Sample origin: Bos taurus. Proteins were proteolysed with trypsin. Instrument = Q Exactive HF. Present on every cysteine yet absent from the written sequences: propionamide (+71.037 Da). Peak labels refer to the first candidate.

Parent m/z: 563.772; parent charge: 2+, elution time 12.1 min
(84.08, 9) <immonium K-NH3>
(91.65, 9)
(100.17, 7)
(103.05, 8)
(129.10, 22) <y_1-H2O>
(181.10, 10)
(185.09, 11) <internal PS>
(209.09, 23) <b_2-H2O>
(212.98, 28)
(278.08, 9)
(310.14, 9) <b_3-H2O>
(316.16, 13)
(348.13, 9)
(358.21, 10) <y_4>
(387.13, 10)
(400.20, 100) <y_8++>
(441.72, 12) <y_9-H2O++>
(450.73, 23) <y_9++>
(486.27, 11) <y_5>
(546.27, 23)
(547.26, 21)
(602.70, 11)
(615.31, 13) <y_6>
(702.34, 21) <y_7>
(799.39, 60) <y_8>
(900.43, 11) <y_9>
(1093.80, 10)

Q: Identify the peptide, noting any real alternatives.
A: EPTPSEQGGPK (0.99)

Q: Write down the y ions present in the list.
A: y4, y5, y6, y7, y8 and y9.

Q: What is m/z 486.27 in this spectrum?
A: m/z 486.27 represents y_5, namely the last 5 residues (QGGPK), charge 1+.

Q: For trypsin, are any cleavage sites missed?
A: No site was missed.

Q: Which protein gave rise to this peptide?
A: UBX domain-containing protein 1 (UBXN1, Q32KW2), residues 63 to 73.